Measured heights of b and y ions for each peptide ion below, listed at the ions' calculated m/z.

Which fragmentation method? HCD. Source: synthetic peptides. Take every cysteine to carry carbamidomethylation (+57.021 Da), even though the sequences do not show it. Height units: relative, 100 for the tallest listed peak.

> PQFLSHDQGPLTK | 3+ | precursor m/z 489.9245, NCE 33
147.113 : 100.0% [y1]
226.119 : 48.2% [b2]
248.160 : 24.6% [y2]
373.187 : 17.0% [b3]
413.198 : 11.7% [b7²⁺]
448.235 : 19.7% [y8²⁺]
486.271 : 9.0% [b4]
491.751 : 34.0% [y9²⁺]
505.738 : 12.5% [b9²⁺]
515.319 : 23.4% [y5]
548.293 : 14.5% [y10²⁺]
554.265 : 14.6% [b10²⁺]
610.807 : 9.3% [b11²⁺]
621.828 : 36.9% [y11²⁺]
643.377 : 13.5% [y6]
685.857 : 12.9% [y12²⁺]
758.404 : 30.0% [y7]
982.495 : 15.3% [y9]

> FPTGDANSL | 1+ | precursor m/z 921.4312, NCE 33
219.134 : 15.2% [y2]
245.128 : 85.0% [b2]
333.177 : 12.8% [y3]
346.176 : 42.2% [b3]
403.198 : 22.6% [b4]
518.225 : 100.0% [b5]
576.262 : 8.1% [y6]
589.262 : 51.8% [b6]
677.310 : 7.2% [y7]
703.305 : 45.2% [b7]
774.363 : 81.8% [y8]
790.337 : 22.3% [b8]

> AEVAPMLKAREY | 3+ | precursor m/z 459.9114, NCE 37
182.081 : 13.0% [y1]
201.087 : 38.3% [b2]
333.682 : 4.9% [y5²⁺]
390.224 : 6.2% [y6²⁺]
420.736 : 5.9% [b8²⁺]
455.744 : 16.9% [y7²⁺]
456.255 : 3.5% [b9²⁺]
467.225 : 3.6% [y3]
504.271 : 77.2% [y8²⁺]
538.262 : 39.6% [y4]
539.789 : 12.8% [y9²⁺]
589.324 : 5.9% [y10²⁺]
666.357 : 70.3% [y5]
779.441 : 100.0% [y6]
910.482 : 66.8% [y7]
1007.534 : 60.2% [y8]
1078.571 : 8.9% [y9]

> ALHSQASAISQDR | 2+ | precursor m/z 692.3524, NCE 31
175.119 : 18.5% [y1]
322.187 : 50.4% [b3]
409.219 : 12.1% [b4]
505.237 : 14.1% [y4]
537.278 : 7.1% [b5]
600.292 : 80.0% [y11²⁺]
608.315 : 10.1% [b6]
618.321 : 5.7% [y5]
656.834 : 11.1% [y12²⁺]
689.358 : 9.6% [y6]
695.347 : 4.5% [b7]
766.384 : 3.3% [b8]
776.390 : 28.3% [y7]
847.427 : 40.4% [y8]
879.468 : 4.8% [b9]
975.485 : 41.1% [y9]
1062.517 : 100.0% [y10]
1199.576 : 7.6% [y11]

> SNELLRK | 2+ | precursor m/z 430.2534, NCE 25
147.113 : 74.6% [y1]
202.082 : 60.3% [b2]
303.214 : 21.5% [y2]
331.125 : 26.7% [b3]
386.737 : 55.4% [y6²⁺]
416.298 : 63.2% [y3]
529.382 : 68.0% [y4]
658.425 : 100.0% [y5]
713.394 : 28.6% [b6]

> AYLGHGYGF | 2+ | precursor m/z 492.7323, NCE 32
166.086 : 83.8% [y1]
223.108 : 48.1% [y2]
235.108 : 55.0% [b2]
375.682 : 5.2% [y7²⁺]
386.171 : 6.5% [y3]
443.193 : 3.9% [y4]
457.214 : 5.2% [y8²⁺]
542.272 : 5.2% [b5]
580.251 : 49.0% [y5]
599.294 : 17.6% [b6]
637.273 : 58.7% [y6]
750.357 : 100.0% [y7]
762.357 : 11.2% [b7]
819.378 : 12.2% [b8]
913.420 : 14.3% [y8]

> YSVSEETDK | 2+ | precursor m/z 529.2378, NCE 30
147.113 : 8.9% [y1]
251.103 : 63.2% [b2]
262.140 : 3.0% [y2]
350.171 : 1.4% [b3]
363.187 : 7.5% [y3]
404.190 : 13.0% [y7²⁺]
437.203 : 2.3% [b4]
492.230 : 12.9% [y4]
621.273 : 15.5% [y5]
708.305 : 100.0% [y6]
807.373 : 91.4% [y7]
894.405 : 65.1% [y8]

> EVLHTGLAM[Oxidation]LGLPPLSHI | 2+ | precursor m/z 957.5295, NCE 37
229.118 : 8.0% [b2]
269.161 : 40.4% [y2]
356.193 : 18.6% [y3]
479.261 : 14.6% [b4]
566.330 : 18.3% [y5]
580.309 : 9.1% [b5]
637.330 : 5.7% [b6]
663.382 : 100.0% [y6]
750.414 : 6.2% [b7]
821.452 : 11.3% [b8]
833.488 : 8.2% [y8]
946.572 : 3.9% [y9]
968.487 : 4.1% [b9]
1138.593 : 3.8% [b11]
1251.677 : 6.5% [b12]

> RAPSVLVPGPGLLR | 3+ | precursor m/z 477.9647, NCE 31
175.119 : 5.0% [y1]
228.146 : 0.3% [b2]
278.184 : 17.7% [y5²⁺]
288.203 : 1.2% [y2]
306.695 : 1.2% [y6²⁺]
312.695 : 3.7% [b6²⁺]
355.221 : 41.7% [y7²⁺]
401.287 : 1.0% [y3]
404.756 : 1.3% [y8²⁺]
412.230 : 2.1% [b4]
458.309 : 4.5% [y4]
511.299 : 39.0% [b5]
555.361 : 18.2% [y5]
612.383 : 26.7% [y6]
624.383 : 77.0% [b6]
709.436 : 100.0% [y7]
723.451 : 33.9% [b7]
808.504 : 2.4% [y8]
877.525 : 0.9% [b9]

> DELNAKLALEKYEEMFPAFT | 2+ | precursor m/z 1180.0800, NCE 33
245.077 : 24.8% [b2]
267.134 : 46.7% [y2]
358.161 : 8.3% [b3]
435.224 : 100.0% [y4]
472.204 : 8.4% [b4]
543.241 : 25.9% [b5]
582.292 : 23.4% [y5]
671.336 : 6.2% [b6]
784.420 : 31.0% [b7]
823.917 : 8.0% [b14²⁺]
855.457 : 18.4% [b8]
889.438 : 10.8% [b15²⁺]
962.972 : 7.9% [b16²⁺]
968.541 : 10.5% [b9]
1047.017 : 9.1% [b18²⁺]
1097.584 : 11.5% [b10]

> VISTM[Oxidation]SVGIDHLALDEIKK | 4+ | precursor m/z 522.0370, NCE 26
147.113 : 3.5% [y1]
213.160 : 25.8% [b2]
259.171 : 0.5% [y4²⁺]
275.208 : 2.3% [y2]
300.192 : 1.5% [b3]
388.292 : 1.8% [y3]
432.250 : 0.6% [y11³⁺]
451.258 : 4.8% [y12³⁺]
484.280 : 0.8% [y13³⁺]
517.334 : 3.2% [y4]
533.816 : 4.4% [y9²⁺]
548.275 : 3.6% [b5]
562.303 : 11.2% [y15³⁺]
591.330 : 7.8% [y10²⁺]
595.985 : 11.8% [y16³⁺]
624.996 : 37.4% [y17³⁺]
632.361 : 3.4% [y5]
635.307 : 11.1% [b6]
647.872 : 4.0% [y11²⁺]
662.691 : 6.2% [y18³⁺]
676.383 : 100.0% [y12²⁺]
725.917 : 12.9% [y13²⁺]
745.445 : 3.1% [y6]
769.433 : 34.2% [y14²⁺]
816.483 : 8.6% [y7]
842.951 : 24.9% [y15²⁺]
893.474 : 1.3% [y16²⁺]
929.567 : 2.6% [y8]
936.990 : 1.5% [y17²⁺]
1066.625 : 1.5% [y9]

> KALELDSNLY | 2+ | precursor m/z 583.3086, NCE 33
182.081 : 68.1% [y1]
200.139 : 5.5% [b2]
295.165 : 19.0% [y2]
313.223 : 10.8% [b3]
335.692 : 2.0% [b6²⁺]
379.208 : 0.8% [b7²⁺]
436.230 : 0.9% [b8²⁺]
442.266 : 16.1% [b4]
492.772 : 3.4% [b9²⁺]
496.240 : 0.7% [y4]
555.350 : 21.3% [b5]
670.377 : 28.9% [b6]
724.351 : 0.8% [y6]
757.409 : 17.5% [b7]
871.452 : 100.0% [b8]
984.536 : 30.4% [b9]

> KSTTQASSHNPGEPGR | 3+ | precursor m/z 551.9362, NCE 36
175.119 : 3.8% [y1]
216.134 : 2.5% [b2]
232.140 : 0.5% [y2]
306.659 : 12.5% [y6²⁺]
317.182 : 0.5% [b3]
329.193 : 39.0% [y3]
363.680 : 0.8% [y7²⁺]
432.210 : 2.8% [y8²⁺]
458.236 : 4.1% [y4]
464.728 : 8.3% [b9²⁺]
475.726 : 0.9% [y9²⁺]
515.257 : 13.2% [y5]
519.242 : 1.5% [y10²⁺]
521.749 : 11.8% [b10²⁺]
554.760 : 4.1% [y11²⁺]
570.276 : 0.9% [b11²⁺]
598.786 : 0.5% [b12²⁺]
612.310 : 100.0% [y6]
617.325 : 1.8% [b6]
618.789 : 1.6% [y12²⁺]
663.308 : 1.2% [b13²⁺]
669.313 : 5.1% [y13²⁺]
704.357 : 2.4% [b7]
711.834 : 0.5% [b14²⁺]
719.837 : 3.7% [y14²⁺]
726.353 : 22.9% [y7]
763.353 : 8.7% [y15²⁺]
791.389 : 11.2% [b8]
863.412 : 4.4% [y8]
928.448 : 4.0% [b9]
950.444 : 3.7% [y9]
1037.476 : 6.8% [y10]
1042.491 : 2.6% [b10]
1108.513 : 4.6% [y11]
1236.572 : 0.9% [y12]